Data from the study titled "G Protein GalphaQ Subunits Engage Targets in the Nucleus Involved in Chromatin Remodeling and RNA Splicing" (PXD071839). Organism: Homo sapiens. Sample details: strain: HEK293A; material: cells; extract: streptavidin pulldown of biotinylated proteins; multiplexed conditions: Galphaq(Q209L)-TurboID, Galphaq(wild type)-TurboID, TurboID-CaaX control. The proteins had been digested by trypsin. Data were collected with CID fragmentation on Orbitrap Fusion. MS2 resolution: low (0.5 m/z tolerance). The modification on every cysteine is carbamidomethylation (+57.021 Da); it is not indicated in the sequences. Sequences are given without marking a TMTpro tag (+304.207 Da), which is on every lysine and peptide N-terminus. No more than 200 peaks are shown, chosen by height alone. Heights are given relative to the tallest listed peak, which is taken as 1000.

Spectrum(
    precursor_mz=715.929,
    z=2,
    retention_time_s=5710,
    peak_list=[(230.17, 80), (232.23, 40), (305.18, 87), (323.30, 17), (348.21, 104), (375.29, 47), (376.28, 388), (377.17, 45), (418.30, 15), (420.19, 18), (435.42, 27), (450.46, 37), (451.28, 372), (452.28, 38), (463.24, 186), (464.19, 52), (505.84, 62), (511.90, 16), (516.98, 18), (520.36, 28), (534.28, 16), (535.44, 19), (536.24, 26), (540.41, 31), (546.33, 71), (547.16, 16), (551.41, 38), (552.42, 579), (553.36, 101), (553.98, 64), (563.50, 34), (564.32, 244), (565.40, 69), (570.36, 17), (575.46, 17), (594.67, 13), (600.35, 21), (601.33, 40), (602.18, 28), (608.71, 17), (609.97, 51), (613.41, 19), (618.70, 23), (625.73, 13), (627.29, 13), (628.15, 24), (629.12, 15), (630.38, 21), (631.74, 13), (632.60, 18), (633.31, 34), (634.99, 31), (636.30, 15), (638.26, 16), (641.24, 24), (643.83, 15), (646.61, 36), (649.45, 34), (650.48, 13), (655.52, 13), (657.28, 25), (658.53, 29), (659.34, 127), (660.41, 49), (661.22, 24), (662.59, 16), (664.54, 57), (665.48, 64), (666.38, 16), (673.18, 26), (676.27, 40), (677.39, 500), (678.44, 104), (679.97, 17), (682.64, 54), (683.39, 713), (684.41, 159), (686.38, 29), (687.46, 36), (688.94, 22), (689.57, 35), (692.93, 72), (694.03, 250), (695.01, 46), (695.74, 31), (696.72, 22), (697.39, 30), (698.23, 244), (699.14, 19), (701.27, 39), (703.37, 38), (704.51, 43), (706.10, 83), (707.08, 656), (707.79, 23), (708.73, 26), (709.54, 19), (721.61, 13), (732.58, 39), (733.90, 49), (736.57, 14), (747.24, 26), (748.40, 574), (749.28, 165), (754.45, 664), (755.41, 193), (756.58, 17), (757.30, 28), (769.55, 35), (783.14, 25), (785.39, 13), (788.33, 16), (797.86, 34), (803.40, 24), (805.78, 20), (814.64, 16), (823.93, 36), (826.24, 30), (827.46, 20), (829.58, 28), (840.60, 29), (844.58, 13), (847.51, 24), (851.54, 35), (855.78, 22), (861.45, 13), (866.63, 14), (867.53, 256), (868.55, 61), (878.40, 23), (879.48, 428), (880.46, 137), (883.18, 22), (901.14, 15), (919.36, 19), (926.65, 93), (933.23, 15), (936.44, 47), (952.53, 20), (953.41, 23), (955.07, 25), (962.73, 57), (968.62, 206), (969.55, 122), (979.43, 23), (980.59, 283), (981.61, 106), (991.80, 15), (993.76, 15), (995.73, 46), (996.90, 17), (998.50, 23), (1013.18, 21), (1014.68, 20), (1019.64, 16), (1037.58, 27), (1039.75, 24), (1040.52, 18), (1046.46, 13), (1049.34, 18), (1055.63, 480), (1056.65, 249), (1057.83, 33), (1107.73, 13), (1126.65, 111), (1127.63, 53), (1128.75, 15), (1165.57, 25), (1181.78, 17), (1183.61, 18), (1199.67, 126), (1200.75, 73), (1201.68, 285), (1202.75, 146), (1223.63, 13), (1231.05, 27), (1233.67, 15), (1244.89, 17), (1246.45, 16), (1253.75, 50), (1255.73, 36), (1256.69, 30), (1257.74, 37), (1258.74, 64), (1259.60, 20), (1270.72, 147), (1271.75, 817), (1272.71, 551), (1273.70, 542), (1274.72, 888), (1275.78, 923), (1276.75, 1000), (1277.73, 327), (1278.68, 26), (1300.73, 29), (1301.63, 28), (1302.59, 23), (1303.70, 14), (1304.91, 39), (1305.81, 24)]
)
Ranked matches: {"ASTLAMTK": "very strong"}
Modified residues: only the fixed ones; Formula: C50[13C]14H113N11[15N]4O18S; Explained intensity: 45%; Cleavages seen: 7 of 7; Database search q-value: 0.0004; Organism: Homo sapiens; Neutral mass: 1429.843 Da; Residues the ladder does not order: none
Peak annotations: 451.28 (y1), 552.42 (y2), 683.39 (y3), 754.45 (y4), 867.53 (y5), 968.62 (y6), 1055.63 (y7), 376.28 (b1), 463.24 (b2), 564.32 (b3), 677.39 (b4), 748.40 (b5), 879.48 (b6), 980.59 (b7), 1037.58 (y7-18), 546.33 (b3-18), 659.34 (b4-18), 348.21 (a1), 536.24 (a3), 707.08 (parent-18^2+), 377.17 (b1 isotope), 452.28 (y1 isotope), 464.19 (b2 isotope), 547.16 (b3-18 isotope), 553.36 (y2 isotope), 565.40 (b3 isotope), 660.41 (b4-18 isotope), 678.44 (b4 isotope), 684.41 (y3 isotope), 749.28 (b5 isotope), 755.41 (y4 isotope), 868.55 (y5 isotope), 880.46 (b6 isotope), 969.55 (y6 isotope), 981.61 (b7 isotope), 1056.65 (y7 isotope)